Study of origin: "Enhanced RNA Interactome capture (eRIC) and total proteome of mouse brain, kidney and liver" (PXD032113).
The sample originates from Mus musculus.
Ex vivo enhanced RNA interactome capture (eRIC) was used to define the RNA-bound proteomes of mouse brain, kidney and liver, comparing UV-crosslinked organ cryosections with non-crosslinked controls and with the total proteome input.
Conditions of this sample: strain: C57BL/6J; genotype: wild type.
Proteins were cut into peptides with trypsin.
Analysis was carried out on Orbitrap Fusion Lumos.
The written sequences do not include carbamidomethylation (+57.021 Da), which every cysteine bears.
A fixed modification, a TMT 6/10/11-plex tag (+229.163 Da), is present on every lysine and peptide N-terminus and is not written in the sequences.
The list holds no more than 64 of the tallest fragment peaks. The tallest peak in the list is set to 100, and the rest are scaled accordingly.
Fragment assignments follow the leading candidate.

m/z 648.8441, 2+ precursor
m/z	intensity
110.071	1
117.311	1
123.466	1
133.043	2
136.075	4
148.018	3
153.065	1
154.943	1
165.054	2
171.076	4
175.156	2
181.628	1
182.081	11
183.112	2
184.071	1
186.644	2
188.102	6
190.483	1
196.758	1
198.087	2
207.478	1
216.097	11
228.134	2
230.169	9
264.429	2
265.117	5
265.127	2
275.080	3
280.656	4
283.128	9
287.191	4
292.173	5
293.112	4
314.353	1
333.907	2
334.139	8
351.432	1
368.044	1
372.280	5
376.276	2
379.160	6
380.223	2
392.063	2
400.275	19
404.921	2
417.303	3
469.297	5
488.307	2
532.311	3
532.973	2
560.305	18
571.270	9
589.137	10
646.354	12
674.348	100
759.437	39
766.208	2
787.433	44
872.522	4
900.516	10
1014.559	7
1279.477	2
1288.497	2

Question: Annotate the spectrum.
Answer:
y1 +Y: 182.081
y2 +T: 283.128
b1 +G: 287.191
b2 +I: 400.275
b3 +C: 560.305
b4 +N: 674.348
b5 +L: 787.433
b6 +L: 900.516
b7 +N: 1014.559
y2-H2O: 265.117
y3-H2O: 379.160
a2: 372.280
a3: 532.311
a4: 646.354
a5: 759.437
a6: 872.522
int NT-CO: 188.102
int NT-H2O: 198.087
int NT: 216.097
int NL: 228.134
int CN: 275.080
C(cam) immonium: 133.043
Y immonium: 136.075
tag ion: 230.169

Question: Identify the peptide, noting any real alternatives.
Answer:
1) GICNLLNTY [almost certain, 99%]

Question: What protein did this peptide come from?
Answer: Leucine-rich PPR motif-containing protein, mitochondrial (Lrpprc, Q6PB66), residues 624 to 632.

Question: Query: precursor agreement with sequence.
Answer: A theoretical m/z of 648.8446 puts the error at -0.8 ppm.

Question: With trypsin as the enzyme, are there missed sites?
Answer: None.

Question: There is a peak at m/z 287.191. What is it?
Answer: At m/z 287.191 the ion is b1, which denotes the first residue (G), charge 1+.